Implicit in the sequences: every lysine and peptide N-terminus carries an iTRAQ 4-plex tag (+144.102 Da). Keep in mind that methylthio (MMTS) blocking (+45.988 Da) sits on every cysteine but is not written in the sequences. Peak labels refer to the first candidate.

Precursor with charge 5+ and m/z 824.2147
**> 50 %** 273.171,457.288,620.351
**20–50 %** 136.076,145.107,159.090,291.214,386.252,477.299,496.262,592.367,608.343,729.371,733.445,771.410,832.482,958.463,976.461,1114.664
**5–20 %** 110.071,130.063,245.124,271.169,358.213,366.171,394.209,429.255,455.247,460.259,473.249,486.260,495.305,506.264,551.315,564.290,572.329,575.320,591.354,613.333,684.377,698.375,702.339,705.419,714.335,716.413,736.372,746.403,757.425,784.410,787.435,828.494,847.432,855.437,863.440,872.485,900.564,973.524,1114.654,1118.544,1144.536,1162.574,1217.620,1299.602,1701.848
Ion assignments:
- y1 +K, 291.214
- y2 +W, 477.299
- y3 +M, 608.343
- y4 +Y, 771.410
- b1 +Q, 273.171
- b2 +I, 386.252
- b3 +A, 457.288
- b4 +Y, 620.351
- b5 +L, 733.445
- y2-NH3, 460.259
- b5-NH3, 716.413
- a4, 592.367
- imm. H, 110.071
- imm. Y, 136.076
- imm. W, 159.090
Assignment: QIAYLVNQGWNPGIEHVEPERASTYYWYMWK
Chance of being right: 90%
Explained intensity: 45%
Bonds covered: 9 of 30
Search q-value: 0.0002
Source protein: Ribulose bisphosphate carboxylase small subunit (cbbS-2, B7JB29)
Protein positions: 30-60
Organism: Acidithiobacillus ferrooxidans
Neutral mass: 4116.037 Da
Order not shown by the fragments: V6-W27

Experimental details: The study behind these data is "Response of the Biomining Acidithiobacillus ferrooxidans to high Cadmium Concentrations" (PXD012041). The sample material stems from Acidithiobacillus ferrooxidans ATCC 53993. The sample: strain: ATCC 53993; material: cells; itraq mix: control (114), adapted to 100 mM CdSO4 (115), 60 min shock in 75 mM CdSO4 (116). The digesting enzyme was trypsin. The experiment used TripleTOF 5600 as its mass spectrometer.